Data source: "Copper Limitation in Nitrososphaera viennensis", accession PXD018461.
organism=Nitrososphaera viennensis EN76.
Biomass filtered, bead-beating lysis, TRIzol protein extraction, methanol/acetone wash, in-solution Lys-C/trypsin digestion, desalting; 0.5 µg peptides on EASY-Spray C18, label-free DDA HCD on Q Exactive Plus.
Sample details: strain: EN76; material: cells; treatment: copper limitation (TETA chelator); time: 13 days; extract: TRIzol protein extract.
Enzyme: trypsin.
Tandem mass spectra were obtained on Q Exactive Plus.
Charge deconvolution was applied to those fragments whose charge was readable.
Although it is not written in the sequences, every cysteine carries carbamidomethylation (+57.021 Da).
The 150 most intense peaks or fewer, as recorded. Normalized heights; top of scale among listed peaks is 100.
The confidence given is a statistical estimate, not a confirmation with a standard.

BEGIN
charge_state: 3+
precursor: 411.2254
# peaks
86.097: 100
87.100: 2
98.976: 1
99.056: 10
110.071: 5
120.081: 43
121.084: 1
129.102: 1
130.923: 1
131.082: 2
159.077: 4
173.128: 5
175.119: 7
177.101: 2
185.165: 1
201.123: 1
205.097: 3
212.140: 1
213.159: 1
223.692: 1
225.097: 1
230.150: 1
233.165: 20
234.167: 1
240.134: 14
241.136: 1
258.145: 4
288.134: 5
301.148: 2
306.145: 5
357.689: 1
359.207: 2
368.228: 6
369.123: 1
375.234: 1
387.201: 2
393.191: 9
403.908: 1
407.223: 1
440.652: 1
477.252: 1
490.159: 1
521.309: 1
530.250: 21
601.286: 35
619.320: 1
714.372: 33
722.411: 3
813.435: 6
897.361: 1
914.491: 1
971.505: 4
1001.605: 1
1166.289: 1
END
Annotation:
y_1 +R: 175.119
y_3 +SM: 393.191
y_4 +H: 530.250
y_5 +A: 601.286
y_5^2: 301.148
y_6 +L: 714.372
y_6^2: 357.689
y_7 +V: 813.435
y_7^2: 407.223
y_8 +T: 914.491
y_9 +G: 971.505
y_9-H2O^2: 477.252
a_2: 233.165
internal-GT-CO: 131.082
internal-GT: 159.077
internal-TV-CO: 173.128
internal-FG-CO: 177.101
internal-VL-CO: 185.165
internal-TV: 201.123
internal-FG: 205.097
internal-VL: 213.159
internal-HS: 225.097
internal-GTV-H2O: 240.134
internal-GTV: 258.145
internal-FGT-H2O: 288.134
internal-FGT: 306.145
imm L/I: 86.097
imm H: 110.071
imm F: 120.081
imm L/I+i: 87.100
imm F+i: 121.084
a_2+i: 234.167
internal-GTV-H2O+i: 241.136
Proposed peptide: IFGTVLAHSMR (firm, 99%)
Mods: none | Calculated monoisotopic mass: 1230.6543 Da | Error: +0.0 ppm | Explained intensity: 90% | Cleavages seen: 8 of 10 | Protein: Archaeal A1A0-type ATP synthase, subunit C (atpC, A0A060HTY0) | Location: 11-21 | Species: Nitrososphaera viennensis | Measured neutral mass: 1230.654 Da | Order not fixed by the main ion series: I1-F2, S9-M10